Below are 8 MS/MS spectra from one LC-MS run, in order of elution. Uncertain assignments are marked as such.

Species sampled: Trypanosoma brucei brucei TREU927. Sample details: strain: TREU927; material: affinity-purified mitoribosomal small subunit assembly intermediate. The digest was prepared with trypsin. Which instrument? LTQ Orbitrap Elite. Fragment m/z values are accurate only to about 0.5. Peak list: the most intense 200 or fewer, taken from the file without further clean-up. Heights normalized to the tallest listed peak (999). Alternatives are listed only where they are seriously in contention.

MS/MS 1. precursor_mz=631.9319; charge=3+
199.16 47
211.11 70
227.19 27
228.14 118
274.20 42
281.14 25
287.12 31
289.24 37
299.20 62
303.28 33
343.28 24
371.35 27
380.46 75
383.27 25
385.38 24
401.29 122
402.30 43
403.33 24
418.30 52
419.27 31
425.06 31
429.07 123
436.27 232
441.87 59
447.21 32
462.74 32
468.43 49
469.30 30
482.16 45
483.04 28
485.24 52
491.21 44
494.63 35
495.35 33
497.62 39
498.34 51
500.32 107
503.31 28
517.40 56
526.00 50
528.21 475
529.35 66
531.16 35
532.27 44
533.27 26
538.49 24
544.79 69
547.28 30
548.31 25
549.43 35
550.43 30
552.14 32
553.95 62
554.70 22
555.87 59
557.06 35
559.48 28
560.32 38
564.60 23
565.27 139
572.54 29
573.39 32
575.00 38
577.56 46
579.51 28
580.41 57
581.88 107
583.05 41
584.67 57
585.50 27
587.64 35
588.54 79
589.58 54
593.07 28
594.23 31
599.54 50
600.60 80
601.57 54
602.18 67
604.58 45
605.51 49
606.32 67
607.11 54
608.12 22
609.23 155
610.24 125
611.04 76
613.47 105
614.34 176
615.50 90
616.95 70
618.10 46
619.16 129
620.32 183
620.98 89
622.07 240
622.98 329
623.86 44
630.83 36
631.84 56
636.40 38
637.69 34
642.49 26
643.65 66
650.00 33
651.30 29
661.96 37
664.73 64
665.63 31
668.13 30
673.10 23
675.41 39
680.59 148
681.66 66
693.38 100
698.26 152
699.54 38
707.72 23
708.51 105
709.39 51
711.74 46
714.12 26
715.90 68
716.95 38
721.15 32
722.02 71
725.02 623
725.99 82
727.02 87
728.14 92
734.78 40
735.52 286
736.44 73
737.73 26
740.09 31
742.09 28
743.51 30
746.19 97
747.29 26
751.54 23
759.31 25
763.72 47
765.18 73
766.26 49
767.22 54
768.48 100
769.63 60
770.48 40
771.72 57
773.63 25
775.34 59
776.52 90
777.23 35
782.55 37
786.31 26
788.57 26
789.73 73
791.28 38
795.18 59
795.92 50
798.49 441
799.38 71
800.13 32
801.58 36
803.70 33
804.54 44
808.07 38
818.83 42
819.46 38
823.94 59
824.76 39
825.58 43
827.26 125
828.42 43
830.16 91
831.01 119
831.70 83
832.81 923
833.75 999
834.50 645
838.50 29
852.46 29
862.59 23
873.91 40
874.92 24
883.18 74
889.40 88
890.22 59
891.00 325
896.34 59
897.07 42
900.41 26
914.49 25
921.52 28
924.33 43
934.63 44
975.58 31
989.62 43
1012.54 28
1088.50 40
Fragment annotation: none
Peptide call: no peptide assigned
Observed mass: 1892.774 Da

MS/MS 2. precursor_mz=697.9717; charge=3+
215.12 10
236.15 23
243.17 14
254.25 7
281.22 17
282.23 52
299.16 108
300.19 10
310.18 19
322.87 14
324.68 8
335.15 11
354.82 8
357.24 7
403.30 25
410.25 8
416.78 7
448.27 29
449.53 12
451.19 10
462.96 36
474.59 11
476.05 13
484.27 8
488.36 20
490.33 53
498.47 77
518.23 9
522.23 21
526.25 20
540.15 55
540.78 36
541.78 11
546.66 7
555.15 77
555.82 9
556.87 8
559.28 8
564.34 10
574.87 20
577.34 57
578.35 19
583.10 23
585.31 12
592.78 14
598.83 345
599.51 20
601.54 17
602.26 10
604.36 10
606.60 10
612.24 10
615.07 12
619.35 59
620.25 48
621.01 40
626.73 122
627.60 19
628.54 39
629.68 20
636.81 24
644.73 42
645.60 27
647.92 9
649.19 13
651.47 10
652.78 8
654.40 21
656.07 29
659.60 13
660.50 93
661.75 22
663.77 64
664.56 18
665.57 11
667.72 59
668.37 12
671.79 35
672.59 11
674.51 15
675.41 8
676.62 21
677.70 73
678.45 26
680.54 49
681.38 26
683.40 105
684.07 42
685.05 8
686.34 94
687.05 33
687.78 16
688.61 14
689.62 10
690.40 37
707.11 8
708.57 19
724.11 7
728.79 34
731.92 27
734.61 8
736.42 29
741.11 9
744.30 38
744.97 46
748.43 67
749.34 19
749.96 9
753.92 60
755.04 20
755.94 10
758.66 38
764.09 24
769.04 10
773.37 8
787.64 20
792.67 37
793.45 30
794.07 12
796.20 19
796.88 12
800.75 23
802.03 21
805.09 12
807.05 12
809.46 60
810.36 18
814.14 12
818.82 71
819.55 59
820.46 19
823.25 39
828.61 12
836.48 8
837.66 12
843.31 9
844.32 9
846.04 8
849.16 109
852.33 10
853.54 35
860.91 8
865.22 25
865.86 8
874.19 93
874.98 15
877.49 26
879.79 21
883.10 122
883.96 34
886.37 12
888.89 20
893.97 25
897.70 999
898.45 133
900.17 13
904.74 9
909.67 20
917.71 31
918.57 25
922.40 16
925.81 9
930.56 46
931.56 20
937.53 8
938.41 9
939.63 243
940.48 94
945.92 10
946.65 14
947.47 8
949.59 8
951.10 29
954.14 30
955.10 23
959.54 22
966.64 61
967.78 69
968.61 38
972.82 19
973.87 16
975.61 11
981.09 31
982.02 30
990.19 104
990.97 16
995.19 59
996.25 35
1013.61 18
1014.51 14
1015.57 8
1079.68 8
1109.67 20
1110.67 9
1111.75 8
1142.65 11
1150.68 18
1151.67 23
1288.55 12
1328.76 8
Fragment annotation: none
Peptide call: unassigned
Observed mass: 2090.893 Da

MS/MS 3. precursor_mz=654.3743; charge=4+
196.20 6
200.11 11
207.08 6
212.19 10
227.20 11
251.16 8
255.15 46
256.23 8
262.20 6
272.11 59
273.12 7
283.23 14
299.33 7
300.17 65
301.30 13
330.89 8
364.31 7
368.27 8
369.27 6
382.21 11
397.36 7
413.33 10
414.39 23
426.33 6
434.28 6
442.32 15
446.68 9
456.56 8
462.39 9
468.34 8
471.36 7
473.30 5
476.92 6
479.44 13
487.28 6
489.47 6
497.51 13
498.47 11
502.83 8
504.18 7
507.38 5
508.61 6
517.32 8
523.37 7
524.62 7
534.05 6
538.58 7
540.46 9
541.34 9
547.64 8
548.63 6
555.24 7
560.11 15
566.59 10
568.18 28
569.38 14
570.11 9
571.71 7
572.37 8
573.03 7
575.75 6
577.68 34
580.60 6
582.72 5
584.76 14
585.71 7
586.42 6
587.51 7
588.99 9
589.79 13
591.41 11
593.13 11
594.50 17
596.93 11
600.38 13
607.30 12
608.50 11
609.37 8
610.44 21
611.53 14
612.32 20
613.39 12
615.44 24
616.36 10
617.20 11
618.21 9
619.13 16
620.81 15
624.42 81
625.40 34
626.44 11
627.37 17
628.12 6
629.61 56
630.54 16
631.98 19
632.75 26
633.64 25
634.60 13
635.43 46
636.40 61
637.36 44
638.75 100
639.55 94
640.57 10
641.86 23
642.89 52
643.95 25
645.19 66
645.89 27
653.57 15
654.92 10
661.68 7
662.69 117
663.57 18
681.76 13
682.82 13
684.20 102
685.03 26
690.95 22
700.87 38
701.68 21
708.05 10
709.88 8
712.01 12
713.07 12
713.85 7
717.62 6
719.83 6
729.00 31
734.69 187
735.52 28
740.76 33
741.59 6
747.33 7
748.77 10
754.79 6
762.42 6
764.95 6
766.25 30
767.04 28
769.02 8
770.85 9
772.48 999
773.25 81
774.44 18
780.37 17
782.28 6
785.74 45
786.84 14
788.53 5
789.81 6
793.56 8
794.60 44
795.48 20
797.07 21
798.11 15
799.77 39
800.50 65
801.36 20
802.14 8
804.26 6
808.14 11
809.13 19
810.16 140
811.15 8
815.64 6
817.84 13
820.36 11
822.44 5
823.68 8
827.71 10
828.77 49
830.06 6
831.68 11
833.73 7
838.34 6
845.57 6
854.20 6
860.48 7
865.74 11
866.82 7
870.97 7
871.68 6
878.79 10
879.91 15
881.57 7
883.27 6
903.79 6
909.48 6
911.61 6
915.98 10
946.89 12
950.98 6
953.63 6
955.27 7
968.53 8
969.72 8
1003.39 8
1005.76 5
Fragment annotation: y4 at 414.39, b10²⁺ at 568.18, b11²⁺ at 624.42, b5 at 629.61, b5+i at 630.54, y18³⁺ at 662.69, y12²⁺ at 684.20, y13²⁺ at 740.76, y21³⁺ at 772.48, b7 at 785.74, b7+i at 786.84, y22³⁺ at 810.16
Peptide call: WLLTDVGVHLLPQLHHNLIPAAR with an M+1 precursor (confidence 0.95)
Modified residues: none
Intensity explained: 35%
Cleavages seen: 7 of 22
Observed mass: 2613.468 Da (M+1 peak)

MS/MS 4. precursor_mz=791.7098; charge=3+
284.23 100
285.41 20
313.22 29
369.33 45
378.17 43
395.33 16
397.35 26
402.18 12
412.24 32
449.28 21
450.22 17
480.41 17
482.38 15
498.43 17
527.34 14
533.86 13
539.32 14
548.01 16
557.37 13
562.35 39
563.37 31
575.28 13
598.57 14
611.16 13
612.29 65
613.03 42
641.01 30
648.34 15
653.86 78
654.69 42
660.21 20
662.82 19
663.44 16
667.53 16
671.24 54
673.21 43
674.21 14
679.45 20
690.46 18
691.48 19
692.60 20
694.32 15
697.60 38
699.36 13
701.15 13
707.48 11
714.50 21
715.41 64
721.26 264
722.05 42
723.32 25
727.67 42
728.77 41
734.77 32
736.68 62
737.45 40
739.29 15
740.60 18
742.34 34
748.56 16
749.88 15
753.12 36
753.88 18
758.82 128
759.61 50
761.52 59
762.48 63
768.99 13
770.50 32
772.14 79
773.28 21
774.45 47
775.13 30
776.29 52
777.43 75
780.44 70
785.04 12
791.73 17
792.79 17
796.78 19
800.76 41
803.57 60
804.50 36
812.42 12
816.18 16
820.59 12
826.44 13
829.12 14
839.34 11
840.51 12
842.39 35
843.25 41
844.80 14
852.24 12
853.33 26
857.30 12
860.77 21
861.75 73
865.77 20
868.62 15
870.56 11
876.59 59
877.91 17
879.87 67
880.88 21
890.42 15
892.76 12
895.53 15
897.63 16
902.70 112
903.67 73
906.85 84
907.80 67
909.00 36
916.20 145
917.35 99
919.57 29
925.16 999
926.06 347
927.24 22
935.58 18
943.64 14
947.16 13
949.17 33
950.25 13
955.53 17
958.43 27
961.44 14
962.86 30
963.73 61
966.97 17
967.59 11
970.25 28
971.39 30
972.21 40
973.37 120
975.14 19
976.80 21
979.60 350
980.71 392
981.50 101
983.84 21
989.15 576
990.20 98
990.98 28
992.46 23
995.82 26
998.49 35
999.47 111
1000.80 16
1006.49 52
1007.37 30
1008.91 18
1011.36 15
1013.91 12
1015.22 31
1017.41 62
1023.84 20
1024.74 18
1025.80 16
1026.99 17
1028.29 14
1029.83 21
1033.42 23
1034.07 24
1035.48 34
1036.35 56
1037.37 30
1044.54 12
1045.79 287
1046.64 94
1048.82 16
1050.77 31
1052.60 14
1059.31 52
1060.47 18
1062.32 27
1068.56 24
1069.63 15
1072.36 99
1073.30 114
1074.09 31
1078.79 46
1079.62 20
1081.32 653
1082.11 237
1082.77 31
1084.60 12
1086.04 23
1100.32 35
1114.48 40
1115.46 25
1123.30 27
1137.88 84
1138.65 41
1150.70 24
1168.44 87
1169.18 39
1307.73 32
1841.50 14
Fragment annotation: b3 at 284.23, y3 at 378.17, b4 at 397.35, y4 at 449.28, y5 at 562.35, y7 at 803.57, y7+i at 804.50, y14²⁺ at 876.59, y8 at 902.70, y8+i at 903.67, b15²⁺ at 906.85, y15-H2O²⁺ or y15-NH3²⁺ at 916.20, y15²⁺ at 925.16, y16²⁺ at 989.15, y17²⁺ at 1045.79, y18-H2O²⁺ or y18-NH3²⁺ at 1072.36, y18²⁺ at 1081.32, y19²⁺ at 1137.88, y10 at 1150.70
Peptide call: VLAIQPC[+57.0215]NC[+57.0215]ETFVLQLAC[+57.0215]AK, carrying a potassium ion in place of a proton (+37.956 Da) at an undetermined site (confidence 0.90)
Observed mass: 2372.108 Da

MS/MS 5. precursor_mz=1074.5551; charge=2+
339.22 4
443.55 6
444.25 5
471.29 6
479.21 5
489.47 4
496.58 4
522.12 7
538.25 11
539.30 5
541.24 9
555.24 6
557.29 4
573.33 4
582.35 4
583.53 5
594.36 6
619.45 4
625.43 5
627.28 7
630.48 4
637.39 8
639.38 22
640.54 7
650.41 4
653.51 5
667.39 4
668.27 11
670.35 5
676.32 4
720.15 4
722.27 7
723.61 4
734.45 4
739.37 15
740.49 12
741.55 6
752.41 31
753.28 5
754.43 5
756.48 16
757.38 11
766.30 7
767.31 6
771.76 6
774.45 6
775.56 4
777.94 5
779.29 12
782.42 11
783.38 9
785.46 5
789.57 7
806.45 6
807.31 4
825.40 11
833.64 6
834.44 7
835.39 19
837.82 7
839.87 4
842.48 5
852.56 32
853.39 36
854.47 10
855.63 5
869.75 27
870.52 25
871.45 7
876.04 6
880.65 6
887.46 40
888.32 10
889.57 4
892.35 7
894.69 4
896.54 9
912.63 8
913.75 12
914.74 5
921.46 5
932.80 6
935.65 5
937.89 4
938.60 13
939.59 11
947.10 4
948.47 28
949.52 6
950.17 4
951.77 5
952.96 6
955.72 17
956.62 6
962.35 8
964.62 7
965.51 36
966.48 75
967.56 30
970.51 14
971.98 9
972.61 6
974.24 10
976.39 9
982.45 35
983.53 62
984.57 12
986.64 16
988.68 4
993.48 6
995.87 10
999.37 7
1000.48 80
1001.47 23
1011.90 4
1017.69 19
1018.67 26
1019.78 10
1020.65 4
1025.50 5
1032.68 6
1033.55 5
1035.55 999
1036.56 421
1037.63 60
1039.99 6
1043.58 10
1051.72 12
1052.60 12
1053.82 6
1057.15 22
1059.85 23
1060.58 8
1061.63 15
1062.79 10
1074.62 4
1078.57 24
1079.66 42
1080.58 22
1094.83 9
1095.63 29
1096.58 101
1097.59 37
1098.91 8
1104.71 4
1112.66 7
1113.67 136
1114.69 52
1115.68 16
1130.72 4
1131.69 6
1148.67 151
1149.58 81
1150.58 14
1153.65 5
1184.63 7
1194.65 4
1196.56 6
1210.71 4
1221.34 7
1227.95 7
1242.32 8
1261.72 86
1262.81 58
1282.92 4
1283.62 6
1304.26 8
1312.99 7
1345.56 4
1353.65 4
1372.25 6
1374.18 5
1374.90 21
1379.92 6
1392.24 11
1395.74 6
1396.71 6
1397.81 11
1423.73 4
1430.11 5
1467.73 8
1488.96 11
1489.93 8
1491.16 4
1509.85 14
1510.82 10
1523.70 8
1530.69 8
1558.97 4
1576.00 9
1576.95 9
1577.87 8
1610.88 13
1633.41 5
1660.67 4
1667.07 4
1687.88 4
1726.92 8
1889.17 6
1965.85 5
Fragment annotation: y5 at 639.38, y5+i at 640.54, y6 at 752.41, y6+i at 753.28, y14²⁺ at 852.56, b8 at 887.46, b8+i at 888.32, y16-H2O²⁺ at 965.51, b9-H2O at 982.45, b9-NH3 at 983.53, b9-NH3+i at 984.57, b9 at 1000.48, b9+i at 1001.47, y8 at 1035.55, y8+i at 1036.56, b10-H2O at 1095.63, b10-NH3 at 1096.58, b10-NH3+i at 1097.59, b10 at 1113.67, b10+i at 1114.69, y9 at 1148.67, y9+i at 1149.58, y10 at 1261.72, y10+i at 1262.81, y11 at 1374.90
Peptide call: LSN[+0.9840]EQSNLLIPWLTNYNK (confidence 0.80) or LSNEQ[+0.9840]SNLLIPWLTNYNK (confidence 0.15)
Observed mass: 2147.096 Da

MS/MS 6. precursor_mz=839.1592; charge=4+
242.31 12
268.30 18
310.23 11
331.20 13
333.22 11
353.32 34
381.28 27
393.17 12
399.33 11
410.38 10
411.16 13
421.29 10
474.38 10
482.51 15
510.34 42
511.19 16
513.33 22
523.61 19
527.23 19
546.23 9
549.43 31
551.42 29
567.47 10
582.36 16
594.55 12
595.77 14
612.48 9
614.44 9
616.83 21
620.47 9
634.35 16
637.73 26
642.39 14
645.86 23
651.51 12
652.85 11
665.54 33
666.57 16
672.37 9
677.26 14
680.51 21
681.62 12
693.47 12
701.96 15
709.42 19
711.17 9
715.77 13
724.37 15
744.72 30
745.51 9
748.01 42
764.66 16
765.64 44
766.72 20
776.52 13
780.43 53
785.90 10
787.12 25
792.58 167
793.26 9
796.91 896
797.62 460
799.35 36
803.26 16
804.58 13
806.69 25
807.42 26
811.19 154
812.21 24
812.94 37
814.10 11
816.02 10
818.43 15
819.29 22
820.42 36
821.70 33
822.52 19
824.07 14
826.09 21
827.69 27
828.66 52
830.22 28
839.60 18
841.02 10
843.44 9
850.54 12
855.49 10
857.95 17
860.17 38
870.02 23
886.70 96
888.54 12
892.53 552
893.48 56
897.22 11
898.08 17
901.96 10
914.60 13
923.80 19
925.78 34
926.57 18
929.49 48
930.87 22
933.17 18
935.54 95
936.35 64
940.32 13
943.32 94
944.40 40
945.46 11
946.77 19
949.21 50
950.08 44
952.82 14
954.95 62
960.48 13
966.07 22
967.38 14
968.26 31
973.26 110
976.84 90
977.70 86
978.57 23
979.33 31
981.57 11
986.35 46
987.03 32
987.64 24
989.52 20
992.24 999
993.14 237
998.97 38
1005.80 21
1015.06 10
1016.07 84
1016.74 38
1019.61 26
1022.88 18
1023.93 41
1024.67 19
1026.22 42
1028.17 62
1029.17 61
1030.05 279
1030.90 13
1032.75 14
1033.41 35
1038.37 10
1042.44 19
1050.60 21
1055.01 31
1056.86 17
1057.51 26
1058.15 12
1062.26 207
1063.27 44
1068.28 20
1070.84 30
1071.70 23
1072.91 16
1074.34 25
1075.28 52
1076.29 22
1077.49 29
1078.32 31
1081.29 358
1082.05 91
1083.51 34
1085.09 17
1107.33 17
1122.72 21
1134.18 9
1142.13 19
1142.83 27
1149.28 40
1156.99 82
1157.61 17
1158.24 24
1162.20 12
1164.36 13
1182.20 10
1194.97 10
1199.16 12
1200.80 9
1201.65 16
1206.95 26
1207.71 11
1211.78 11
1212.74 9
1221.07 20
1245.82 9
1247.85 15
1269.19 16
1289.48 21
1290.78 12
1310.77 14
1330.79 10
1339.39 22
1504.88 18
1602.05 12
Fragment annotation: b4 at 381.28, b7 at 680.51, b7+i at 681.62, y6 at 780.43, y14²⁺ at 892.53, y23³⁺ at 935.54, y7 at 943.32, y7+i at 944.40, y24³⁺ at 973.26, y16²⁺ at 976.84, y25³⁺ at 992.24, y17²⁺ at 1026.22, b19²⁺ at 1028.17, y27³⁺ at 1062.26, y28³⁺ at 1081.29, y19²⁺ at 1156.99
Peptide call: IGPIGLEPHQFNVPAELGFVEQYDNLQYK with a calcium ion in place of two protons (+37.947 Da) (unlocalised) (confidence 0.90)
Observed mass: 3352.608 Da

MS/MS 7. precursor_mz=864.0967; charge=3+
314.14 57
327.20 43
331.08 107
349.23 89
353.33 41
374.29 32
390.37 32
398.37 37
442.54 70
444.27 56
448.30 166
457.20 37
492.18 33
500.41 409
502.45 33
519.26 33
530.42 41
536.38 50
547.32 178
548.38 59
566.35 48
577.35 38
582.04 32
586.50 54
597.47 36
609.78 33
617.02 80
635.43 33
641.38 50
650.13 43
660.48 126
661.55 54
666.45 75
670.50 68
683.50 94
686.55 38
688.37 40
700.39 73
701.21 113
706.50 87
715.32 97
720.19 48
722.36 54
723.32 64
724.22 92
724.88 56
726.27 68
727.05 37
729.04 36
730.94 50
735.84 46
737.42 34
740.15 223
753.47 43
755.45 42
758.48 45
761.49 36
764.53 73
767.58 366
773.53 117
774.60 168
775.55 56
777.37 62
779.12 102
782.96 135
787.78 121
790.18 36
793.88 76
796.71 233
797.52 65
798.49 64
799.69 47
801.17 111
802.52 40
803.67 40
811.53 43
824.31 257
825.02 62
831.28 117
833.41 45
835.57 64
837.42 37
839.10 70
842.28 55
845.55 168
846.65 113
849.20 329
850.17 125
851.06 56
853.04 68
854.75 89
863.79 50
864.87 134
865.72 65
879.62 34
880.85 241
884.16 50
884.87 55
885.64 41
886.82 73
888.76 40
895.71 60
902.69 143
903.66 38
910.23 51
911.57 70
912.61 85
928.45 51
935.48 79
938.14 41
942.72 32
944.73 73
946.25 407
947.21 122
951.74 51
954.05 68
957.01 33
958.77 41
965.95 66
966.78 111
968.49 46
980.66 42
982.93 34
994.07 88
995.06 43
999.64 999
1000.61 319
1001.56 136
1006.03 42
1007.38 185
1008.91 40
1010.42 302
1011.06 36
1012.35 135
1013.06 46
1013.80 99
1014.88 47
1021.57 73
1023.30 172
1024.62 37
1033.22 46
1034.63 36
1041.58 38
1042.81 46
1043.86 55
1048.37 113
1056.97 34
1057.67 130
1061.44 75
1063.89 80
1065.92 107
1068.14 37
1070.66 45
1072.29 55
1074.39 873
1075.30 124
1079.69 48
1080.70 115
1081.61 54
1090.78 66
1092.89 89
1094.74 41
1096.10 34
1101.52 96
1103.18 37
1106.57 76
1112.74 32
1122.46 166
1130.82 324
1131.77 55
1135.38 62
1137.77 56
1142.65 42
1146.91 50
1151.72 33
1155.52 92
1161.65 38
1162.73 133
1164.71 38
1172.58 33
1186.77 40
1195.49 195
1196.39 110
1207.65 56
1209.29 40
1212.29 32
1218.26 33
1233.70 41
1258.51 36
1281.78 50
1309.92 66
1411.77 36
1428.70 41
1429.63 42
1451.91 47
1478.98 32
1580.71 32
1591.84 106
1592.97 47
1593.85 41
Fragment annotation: b3 or y6²⁺ at 331.08, y3 at 349.23, b4 at 444.27, y4 at 448.30, y9²⁺ at 500.41, y5 at 547.32, y5+i at 548.38, y6 at 660.48, y6+i at 661.55, b6 at 700.39, y12²⁺ at 724.22, y13²⁺ at 767.58, y7 at 774.60, y7+i at 775.55, b13²⁺ at 796.71, y14²⁺ at 824.31, b7 at 831.28, y15²⁺ at 880.85, y8 at 902.69, y8+i at 903.66, y16²⁺ at 946.25, y9 at 999.64, y9+i at 1000.61, y17²⁺ at 1010.42, b17-H2O²⁺ at 1013.80, b9 at 1057.67, y18²⁺ at 1074.39, y19²⁺ at 1130.82, y10 at 1162.73, y20²⁺ at 1195.49, b13 at 1591.84, b13+i at 1592.97
Peptide call: SNEIQQMLLSDFYPQNLVVSSR and a sodium ion in place of a proton (+21.982 Da), position not fixed by the fragments (confidence 0.90)
Observed mass: 2589.268 Da

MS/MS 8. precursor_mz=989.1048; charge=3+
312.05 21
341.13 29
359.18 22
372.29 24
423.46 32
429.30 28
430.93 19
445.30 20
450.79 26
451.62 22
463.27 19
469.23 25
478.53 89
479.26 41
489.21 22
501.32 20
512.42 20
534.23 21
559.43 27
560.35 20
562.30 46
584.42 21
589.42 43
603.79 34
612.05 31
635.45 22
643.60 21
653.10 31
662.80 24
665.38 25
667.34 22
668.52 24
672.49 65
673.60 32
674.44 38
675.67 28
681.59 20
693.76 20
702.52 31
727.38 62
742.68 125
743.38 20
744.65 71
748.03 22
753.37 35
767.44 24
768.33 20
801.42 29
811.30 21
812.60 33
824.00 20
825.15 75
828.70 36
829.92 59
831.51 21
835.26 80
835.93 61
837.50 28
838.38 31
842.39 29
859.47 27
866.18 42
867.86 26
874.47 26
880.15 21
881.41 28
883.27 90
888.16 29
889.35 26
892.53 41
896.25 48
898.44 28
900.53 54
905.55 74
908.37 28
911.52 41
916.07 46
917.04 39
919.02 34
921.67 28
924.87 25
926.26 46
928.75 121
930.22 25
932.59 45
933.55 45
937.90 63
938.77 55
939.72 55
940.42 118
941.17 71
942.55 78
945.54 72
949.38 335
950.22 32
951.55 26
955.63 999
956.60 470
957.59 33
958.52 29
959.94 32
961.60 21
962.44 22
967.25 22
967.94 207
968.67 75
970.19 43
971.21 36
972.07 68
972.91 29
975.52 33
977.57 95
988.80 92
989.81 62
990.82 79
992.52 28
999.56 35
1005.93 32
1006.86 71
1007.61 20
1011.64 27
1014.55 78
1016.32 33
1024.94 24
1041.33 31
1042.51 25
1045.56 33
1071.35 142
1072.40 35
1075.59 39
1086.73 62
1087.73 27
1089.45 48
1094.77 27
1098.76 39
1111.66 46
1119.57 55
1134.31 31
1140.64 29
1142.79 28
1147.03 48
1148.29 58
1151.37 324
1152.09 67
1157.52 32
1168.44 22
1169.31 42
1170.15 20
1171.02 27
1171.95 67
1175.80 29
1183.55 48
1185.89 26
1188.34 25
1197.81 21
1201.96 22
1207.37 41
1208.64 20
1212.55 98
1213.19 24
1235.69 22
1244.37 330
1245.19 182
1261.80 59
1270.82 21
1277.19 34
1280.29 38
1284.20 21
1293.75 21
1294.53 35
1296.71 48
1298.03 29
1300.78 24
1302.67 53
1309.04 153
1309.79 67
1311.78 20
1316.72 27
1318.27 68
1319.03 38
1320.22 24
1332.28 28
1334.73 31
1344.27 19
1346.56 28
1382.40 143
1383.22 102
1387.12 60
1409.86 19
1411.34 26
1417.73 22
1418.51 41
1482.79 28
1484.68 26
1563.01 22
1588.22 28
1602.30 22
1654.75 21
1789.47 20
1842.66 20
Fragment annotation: y5 at 445.30, b4 at 479.26, b5 at 665.38, y7 at 672.49, y7+i at 673.60, y14²⁺ at 742.68, y15²⁺ at 835.26, y16-H2O²⁺ or y16-NH3²⁺ at 883.27, y17-NH3²⁺ or y17-H2O²⁺ at 940.42, y17²⁺ at 949.38, y10 at 977.57, y19²⁺ at 1071.35, y20²⁺ at 1151.37, b9 at 1183.55, y21²⁺ at 1244.37, y22²⁺ or b21-H2O²⁺ at 1309.04, y23²⁺ at 1382.40
Peptide call: MAFEWC[+57.0215]LMNIWNM[+15.9949]NMPGELNIGAGK with a sodium ion in place of a proton (+21.982 Da) (unlocalised) (confidence 0.45) or MAFEWC[+57.0215]LMNIWNMNM[+15.9949]PGELNIGAGK + a sodium ion in place of a proton (+21.982 Da) (site open) (confidence 0.40)
Observed mass: 2964.293 Da